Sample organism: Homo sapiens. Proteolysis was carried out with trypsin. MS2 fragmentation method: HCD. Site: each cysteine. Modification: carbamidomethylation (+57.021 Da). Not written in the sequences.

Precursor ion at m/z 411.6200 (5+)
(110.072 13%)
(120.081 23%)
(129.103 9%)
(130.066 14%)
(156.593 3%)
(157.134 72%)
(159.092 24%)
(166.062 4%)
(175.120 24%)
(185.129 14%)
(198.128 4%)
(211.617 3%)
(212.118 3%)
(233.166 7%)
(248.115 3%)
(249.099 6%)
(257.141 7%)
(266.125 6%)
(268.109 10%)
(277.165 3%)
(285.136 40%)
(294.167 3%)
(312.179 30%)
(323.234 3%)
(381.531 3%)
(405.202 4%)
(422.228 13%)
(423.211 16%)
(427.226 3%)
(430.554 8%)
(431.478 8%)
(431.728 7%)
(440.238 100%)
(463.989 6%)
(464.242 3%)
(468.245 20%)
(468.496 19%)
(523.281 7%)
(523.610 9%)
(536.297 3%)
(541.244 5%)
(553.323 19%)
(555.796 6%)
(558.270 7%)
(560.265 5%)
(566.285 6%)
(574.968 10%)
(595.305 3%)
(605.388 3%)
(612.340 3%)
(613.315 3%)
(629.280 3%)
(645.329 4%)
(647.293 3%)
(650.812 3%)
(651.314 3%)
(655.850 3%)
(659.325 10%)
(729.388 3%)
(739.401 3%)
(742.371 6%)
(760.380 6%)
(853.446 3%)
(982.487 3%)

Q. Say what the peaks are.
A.
  440.238 y3
  157.134 a2
  285.136 int(FH)
  312.179 y2
  175.120 y1
  159.092 immonium W
  120.081 immonium F
  553.323 y4
  423.211 y3-NH3
  185.129 b2
  110.072 immonium H
  422.228 y3-H2O
  574.968 y13^3
  558.270 int(KENW)
  257.141 int(FH-CO)
  266.125 int(HQ)
  555.796 y8^2
  560.265 int(FHQF)
  294.167 y2-H2O
  729.388 y11^2
  536.297 y4-NH3
  739.401 y5
  464.242 b8-NH3^2
  427.226 y6^2
  156.593 y2^2
  612.340 y9^2
  853.446 y6
  655.850 y10^2
  277.165 y4^2
  982.487 y7

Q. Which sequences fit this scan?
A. ALFHQFSLKENWLQHR
Est. probability: 99%

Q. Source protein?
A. Rap guanine nucleotide exchange factor 5 (RAPGEF5, Q92565), residues 219 to 234.

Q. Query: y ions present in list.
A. y1, y2, y3, y4, y5, y6, y7, y8, y9, y10, y11 and y13.

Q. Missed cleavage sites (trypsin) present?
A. n = 1; after K9.

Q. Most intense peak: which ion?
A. m/z 440.238, ion y3, the last 3 residues (QHR), charge 1+.